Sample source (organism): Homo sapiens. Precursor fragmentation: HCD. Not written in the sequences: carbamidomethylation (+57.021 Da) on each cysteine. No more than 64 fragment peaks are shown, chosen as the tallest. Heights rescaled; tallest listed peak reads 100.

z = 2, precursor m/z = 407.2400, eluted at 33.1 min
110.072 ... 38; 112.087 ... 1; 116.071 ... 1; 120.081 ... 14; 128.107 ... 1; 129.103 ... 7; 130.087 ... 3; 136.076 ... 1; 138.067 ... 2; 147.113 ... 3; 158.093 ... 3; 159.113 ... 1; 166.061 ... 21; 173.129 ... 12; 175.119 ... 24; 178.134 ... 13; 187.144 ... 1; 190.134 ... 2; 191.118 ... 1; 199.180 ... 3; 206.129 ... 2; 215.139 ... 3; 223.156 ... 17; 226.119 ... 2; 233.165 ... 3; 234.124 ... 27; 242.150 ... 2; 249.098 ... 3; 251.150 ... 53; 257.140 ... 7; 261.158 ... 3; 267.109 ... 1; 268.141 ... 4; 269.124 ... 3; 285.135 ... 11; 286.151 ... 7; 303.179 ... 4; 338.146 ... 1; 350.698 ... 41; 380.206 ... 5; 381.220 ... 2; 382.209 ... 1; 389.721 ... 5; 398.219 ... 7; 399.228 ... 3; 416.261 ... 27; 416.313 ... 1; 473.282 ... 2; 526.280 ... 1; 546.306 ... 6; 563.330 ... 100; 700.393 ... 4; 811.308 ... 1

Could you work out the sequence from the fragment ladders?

Precursor at m/z 407.2400 and 2+, hence neutral mass 812.465 Da.

y series, reading in from the C-terminus, initial value water plus a proton (19.018):
y1 175.119: +156.101 = R
y2 303.179: +128.060 = Q
y3 416.261: +113.082 = L/I
y4 563.330: +147.069 = F
y5 700.393: +137.063 = H
Difference between MH+ and the last y ion: 113.08 = L/I

Reading the b ions from the N-terminus, with a proton (1.007) as the start:
b2 251.150: +250.143 = maybe H + L/I; order not shown
b3 398.219: +147.069 = F
Gap between the last b ion and the whole peptide (MH+, less water): 397.24 = a gap, not read here

The peptide matched here is LHFLQR; its mass is calculated as 812.466 Da. Note that the steps do not separate L from I.

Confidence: very high, 99%
Assignments: 175.119 [y1] | 303.179 [y2] | 416.261 [y3] | 563.330 [y4] | 700.393 [y5] | 350.698 [y5^2] | 251.150 [b2] | 398.219 [b3] | 158.093 [y1-17] | 286.151 [y2-17] | 546.306 [y4-17] | 380.206 [b3-18] | 223.156 [a2] | 233.165 [int FL-28] | 242.150 [int LQ] | 257.140 [int HF-28] | 261.158 [int FL] | 285.135 [int HF] | 526.280 [int HFLQ] | 110.072 [imm(H)] | 112.087 [imm(R-17)] | 120.081 [imm(F)]